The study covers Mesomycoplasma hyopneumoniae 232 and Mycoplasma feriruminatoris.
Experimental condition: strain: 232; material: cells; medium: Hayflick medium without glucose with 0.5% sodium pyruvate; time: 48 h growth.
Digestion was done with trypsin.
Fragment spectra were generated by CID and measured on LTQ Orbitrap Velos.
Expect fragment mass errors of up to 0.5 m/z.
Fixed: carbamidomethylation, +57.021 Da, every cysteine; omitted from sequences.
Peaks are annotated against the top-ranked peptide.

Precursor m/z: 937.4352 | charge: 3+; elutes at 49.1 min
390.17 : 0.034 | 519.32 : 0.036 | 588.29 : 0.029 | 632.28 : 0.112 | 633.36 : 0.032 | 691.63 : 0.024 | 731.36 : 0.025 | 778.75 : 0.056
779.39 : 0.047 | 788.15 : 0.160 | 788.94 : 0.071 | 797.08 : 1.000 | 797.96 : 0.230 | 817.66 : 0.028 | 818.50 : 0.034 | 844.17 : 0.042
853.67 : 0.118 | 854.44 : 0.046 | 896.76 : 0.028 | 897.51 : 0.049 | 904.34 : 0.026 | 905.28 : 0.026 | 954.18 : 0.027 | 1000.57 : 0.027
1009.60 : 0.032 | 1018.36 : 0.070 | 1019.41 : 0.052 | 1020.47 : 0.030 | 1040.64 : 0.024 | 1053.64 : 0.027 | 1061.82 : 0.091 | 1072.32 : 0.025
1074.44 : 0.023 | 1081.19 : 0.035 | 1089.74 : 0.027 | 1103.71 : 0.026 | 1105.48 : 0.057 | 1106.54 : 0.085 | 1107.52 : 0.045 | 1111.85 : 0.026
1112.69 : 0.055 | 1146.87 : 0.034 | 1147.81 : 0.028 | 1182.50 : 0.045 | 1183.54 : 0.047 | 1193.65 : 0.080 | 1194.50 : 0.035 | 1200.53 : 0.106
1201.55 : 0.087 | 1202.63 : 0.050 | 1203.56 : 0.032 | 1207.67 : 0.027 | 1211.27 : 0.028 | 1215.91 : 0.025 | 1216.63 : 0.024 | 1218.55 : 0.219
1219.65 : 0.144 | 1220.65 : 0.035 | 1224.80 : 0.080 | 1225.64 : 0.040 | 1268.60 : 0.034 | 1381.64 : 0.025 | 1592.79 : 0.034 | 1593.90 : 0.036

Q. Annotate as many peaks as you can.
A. y3 = 390.17, y4 = 519.32, y5 = 632.28, y6 = 731.36, y7 = 818.50, y10 = 1106.54, y11 = 1193.65, y13 = 1381.64, y15 = 1592.79, y15 2+ = 797.08, y16 2+ = 853.67, y18 2+ = 954.18, y20 2+ = 1061.82, y23 2+ = 1224.80, b6 = 588.29, b9 = 904.34, b10 = 1018.36, b11 = 1105.48, b12 = 1218.55, b21 2+ = 1040.64, y15-H2O 2+ = 788.15, b12-H2O = 1200.53, y5 isotope = 633.36, y10 isotope = 1107.52, y11 isotope = 1194.50, b12 isotope = 1219.65, y15 isotope = 1593.90

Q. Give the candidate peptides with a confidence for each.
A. STSSPQTSQNSLPNSTSSSNSVLENEK 99%

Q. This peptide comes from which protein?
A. Protein p102 (P102, Q601M0, Mesomycoplasma hyopneumoniae), residues 572 to 598.

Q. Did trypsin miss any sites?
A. The peptide contains none.

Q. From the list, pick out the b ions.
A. b6, b9, b10, b11, b12 and b21.